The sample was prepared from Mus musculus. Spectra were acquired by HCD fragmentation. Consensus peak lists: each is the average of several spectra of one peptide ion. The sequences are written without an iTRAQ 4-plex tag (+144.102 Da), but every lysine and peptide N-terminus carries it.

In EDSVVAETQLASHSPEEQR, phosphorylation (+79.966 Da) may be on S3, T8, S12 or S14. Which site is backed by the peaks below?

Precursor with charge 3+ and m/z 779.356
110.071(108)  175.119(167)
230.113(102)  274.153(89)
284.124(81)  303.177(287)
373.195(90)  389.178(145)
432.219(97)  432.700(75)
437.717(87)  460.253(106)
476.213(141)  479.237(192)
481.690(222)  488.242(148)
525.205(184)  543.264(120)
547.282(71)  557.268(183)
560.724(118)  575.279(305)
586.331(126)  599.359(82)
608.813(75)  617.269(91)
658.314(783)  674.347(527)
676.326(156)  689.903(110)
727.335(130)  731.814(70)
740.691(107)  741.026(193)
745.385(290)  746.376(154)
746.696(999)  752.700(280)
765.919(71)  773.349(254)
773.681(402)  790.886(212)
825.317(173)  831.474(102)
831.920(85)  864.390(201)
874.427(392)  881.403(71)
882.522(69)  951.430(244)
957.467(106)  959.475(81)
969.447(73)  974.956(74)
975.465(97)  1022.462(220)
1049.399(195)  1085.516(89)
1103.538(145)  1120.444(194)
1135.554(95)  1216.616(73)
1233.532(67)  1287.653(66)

What is seen for y7(2+) at 481.690 and y6 at 825.317 fits S14 and does not fit S12. y7(2+) at 481.690, y8 at 1049.399 and y9 at 1120.444 can be matched with the modification on S14, but not with it on T8. b4 at 575.279, b5 at 674.347 and b7 at 874.427: consistent with S14, not with S3. The modified site is S14, giving EDSVVAETQLASHS[Phospho]PEEQR.

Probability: 0.99
Ions assigned:
Imm-H	110.071
y1	175.119
internal TQ	230.113
b1	274.153
y2	303.177
b2	389.178
y3	432.219
y7-H3PO4(2+)	432.700
b3	476.213
y7(2+)	481.690
y8(2+)	525.205
a4	547.282
b4-H2O	557.268
y9(2+)	560.724
b4	575.279
y10(2+)	617.269
y5	658.314
b5	674.347
y6-H3PO4	727.335
y12(2+)	731.814
b6	745.385
b6 iso1	746.376
prec-H3PO4(3+)	746.696
prec-H2O(3+)	773.349
prec-NH3(3+)	773.681
b14-H3PO4(2+)	790.886
y6	825.317
y7-H3PO4	864.390
b7	874.427
y8-H3PO4	951.430
b8-H2O	957.467
b8	975.465
y9-H3PO4	1022.462
y8	1049.399
b9-H2O	1085.516
b9	1103.538
y9	1120.444
y10-H3PO4	1135.554
b10	1216.616
y10	1233.532
b11	1287.653